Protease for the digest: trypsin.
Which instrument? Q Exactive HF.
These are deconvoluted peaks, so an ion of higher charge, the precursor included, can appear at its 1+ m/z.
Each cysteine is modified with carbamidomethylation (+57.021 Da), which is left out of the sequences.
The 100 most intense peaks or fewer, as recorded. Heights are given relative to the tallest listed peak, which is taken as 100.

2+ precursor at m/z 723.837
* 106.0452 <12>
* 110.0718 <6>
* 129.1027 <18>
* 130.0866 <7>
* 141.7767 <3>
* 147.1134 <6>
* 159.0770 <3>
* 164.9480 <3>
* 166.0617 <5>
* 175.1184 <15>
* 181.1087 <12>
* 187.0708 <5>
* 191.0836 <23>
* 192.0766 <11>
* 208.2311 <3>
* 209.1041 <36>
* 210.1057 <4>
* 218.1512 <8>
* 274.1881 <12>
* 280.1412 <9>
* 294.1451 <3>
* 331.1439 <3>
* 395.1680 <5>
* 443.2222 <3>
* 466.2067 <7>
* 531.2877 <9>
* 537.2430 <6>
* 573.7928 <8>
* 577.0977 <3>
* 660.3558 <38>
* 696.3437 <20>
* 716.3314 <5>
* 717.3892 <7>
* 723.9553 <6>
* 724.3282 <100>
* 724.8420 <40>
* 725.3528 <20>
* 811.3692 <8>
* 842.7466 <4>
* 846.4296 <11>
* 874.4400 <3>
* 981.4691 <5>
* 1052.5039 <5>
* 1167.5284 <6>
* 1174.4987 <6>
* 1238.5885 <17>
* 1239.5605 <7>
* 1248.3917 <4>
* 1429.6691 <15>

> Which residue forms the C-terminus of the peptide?
Arginine (R).

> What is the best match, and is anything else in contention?
AHADAAVDTPAHDR
Confidence: 0.99
Other contenders: none found

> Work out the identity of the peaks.
y1	175.1184
y6	696.3437
y7	811.3692
y9	981.4691
y10	1052.5039
y11	1167.5284
y12	1238.5885
b2	209.1041
b3	280.1412
b4	395.1680
b5	466.2067
b6	537.2430
a2	181.1087
immonium H	110.0718
b2 13C	210.1057

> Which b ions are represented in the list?
b2, b3, b4, b5 and b6.

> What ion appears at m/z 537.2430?
You are looking at b6 at m/z 537.2430, which corresponds to the first 6 residues (AHADAA), charge 1+.

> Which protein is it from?
Protein involved in sporulation (SRIMR7_33645, A0ABY3ZBF0), residues 357 to 370.